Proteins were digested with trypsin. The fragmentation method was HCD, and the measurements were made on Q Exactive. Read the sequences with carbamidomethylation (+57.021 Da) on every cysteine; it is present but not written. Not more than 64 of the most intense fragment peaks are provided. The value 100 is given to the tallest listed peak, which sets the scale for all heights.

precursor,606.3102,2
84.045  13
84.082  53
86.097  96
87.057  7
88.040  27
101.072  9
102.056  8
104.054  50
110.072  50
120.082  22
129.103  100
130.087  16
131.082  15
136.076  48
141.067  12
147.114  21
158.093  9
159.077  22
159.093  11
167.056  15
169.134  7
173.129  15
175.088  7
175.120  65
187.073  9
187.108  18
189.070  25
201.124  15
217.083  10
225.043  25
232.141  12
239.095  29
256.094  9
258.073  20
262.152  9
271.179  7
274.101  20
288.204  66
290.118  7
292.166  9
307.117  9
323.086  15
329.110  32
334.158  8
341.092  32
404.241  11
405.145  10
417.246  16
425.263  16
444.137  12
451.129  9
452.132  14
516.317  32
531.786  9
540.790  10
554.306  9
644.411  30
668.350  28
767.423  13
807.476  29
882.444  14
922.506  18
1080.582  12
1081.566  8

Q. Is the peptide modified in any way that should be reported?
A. No reportable modification.

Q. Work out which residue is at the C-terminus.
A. R, arginine.

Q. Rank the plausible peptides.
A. MGTDYKVEIR - 99%

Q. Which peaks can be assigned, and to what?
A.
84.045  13 Imm-E-H2O
84.082  53 Imm-K-NH3
86.097  96 Imm-L/I
87.057  7 ?
88.040  27 Imm-D
101.072  9 ?
102.056  8 Imm-E
104.054  50 Imm-M
110.072  50 ?
120.082  22 ?
129.103  100 ?
130.087  16 ?
131.082  15 ?
136.076  48 Imm-Y
141.067  12 ?
147.114  21 ?
158.093  9 y1-NH3
159.077  22 ?
159.093  11 ?
167.056  15 ?
169.134  7 ?
173.129  15 ?
175.088  7 ?
175.120  65 y1
187.073  9 ?
187.108  18 ?
189.070  25 b2
201.124  15 ?
217.083  10 ?
225.043  25 ?
232.141  12 ?
239.095  29 ?
256.094  9 ?
258.073  20 ?
262.152  9 ?
271.179  7 y2-NH3
274.101  20 ?
288.204  66 y2
290.118  7 b3
292.166  9 ?
307.117  9 ?
323.086  15 ?
329.110  32 ?
334.158  8 ?
341.092  32 ?
404.241  11 y6²⁺
405.145  10 b4
417.246  16 y3
425.263  16 ?
444.137  12 ?
451.129  9 ?
452.132  14 ?
516.317  32 y4
531.786  9 y9-H2O²⁺
540.790  10 y9²⁺
554.306  9 ?
644.411  30 y5
668.350  28 ?
767.423  13 ?
807.476  29 y6
882.444  14 ?
922.506  18 y7
1080.582  12 y9
1081.566  8 ?

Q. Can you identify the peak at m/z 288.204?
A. Peak m/z 288.204 -> y2: the last 2 residues (IR), charge 1+.

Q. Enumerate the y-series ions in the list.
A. y1, y2, y3, y4, y5, y6, y7 and y9.

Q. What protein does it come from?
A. Chaperone protein DnaK (hsp70, Q1Q6N6, Kuenenia stuttgartiensis), residues 77 to 86.

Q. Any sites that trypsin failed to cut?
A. Count: 1. Location: after K6.